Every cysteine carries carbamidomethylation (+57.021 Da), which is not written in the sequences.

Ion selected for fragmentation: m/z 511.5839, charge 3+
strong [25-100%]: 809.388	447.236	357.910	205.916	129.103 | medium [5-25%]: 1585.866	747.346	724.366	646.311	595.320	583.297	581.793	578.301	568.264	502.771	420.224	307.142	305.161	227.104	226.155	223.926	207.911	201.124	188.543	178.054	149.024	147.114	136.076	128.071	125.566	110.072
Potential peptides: {"KPAPSNEPEYLCK": "99%"}
Mods: only the fixed ones; Formula: C67H105N17O22S; Intensity explained: 37%; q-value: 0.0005; From protein: Chromodomain-helicase-DNA-binding protein 2 (CHD2, O14647); Position in protein: 404-416; Species: Homo sapiens; Observed mass: 1531.730 Da; Order not fixed by the main ion series: K1-P2, A3-N6, P8-E9
Ion assignments: 809.39: y6, 129.10: y1-H2O, 724.37: b7, 595.32: b6, 136.08: Imm-Y, 583.30: y4, 420.22: y3, 147.11: y1, 307.14: y2, 226.16: b2, 578.30: b6-NH3

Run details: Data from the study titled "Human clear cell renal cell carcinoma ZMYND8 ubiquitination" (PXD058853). In terms of species, the sample is from Homo sapiens. Sample conditions: strain: HEK293T; material: cell lysate immunoprecipitate; genotype: overexpression of tagged ZMYND8, ubiquitin and SPOP. Protease for the digest: trypsin. Acquired on LTQ Orbitrap Elite. Peaks come from MaxQuant's processed lists, in which most multiply charged fragments are given as 1+.